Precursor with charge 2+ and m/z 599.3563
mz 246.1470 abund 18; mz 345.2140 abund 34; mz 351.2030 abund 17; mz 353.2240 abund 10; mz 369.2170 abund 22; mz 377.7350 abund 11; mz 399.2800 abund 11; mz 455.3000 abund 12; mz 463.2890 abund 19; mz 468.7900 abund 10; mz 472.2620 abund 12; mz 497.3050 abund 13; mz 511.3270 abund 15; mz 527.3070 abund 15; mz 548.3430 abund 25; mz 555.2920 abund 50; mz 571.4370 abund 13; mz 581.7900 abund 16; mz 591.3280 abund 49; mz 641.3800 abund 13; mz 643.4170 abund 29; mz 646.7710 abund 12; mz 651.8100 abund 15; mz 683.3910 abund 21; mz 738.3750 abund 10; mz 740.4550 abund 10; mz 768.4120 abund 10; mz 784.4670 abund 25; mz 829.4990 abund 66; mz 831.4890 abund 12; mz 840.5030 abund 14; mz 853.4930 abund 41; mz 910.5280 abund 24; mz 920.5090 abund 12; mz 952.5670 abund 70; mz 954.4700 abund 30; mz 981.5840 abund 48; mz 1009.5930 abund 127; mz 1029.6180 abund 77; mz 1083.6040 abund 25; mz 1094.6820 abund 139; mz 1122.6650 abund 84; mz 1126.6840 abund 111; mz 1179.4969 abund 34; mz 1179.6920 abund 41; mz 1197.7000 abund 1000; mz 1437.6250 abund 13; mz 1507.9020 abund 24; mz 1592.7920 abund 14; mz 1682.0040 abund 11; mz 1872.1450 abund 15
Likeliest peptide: APSLWKGLVGIG [firm, 99%]
Mods: none
Elemental formula: C57H92N14O14
Monoisotopic mass: 1196.6917 Da
Explained intensity: 78%
Protein match: ER membrane protein complex subunit 5 (MMGT1, Q8N4V1)
Position in protein: 2-13
Protein's organism: Homo sapiens
Residues whose order the peaks leave open: S3-L4, G7-L8
Ions assigned: 1197.7000 = p, 1094.6820 = a11, 1009.5930 = b10, 1126.6840 = y11, 1122.6650 = b11, 1029.6180 = y10, 952.5670 = b9, 829.4990 = y8, 555.2920 = b5, 981.5840 = a10, 853.4930 = b8, 345.2140 = y4, 643.4170 = y7, 369.2170 = b4, 683.3910 = b6, 463.2890 = y9-NH3++, 246.1470 = y3, 351.2030 = b4-H2O, 527.3070 = a5

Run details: The material is from Homo sapiens. Islets lysed by bead beating in IGEPAL buffer; HLA-I complexes immunoprecipitated with W6/32 beads, peptides acid-eluted, 5 kDa filtered, C18 cleaned; nanoElute Aurora C18 60 min gradient on timsTOF SCP, DDA-PASEF. Recorded for this sample: material: pancreatic islets; clinical group: non-diabetic donor; treatment: none (untreated); extract: HLA class I-bound peptides (W6/32 immunoprecipitation). Undigested sample; no protease applied. Tandem mass spectra were obtained on timsTOF SCP.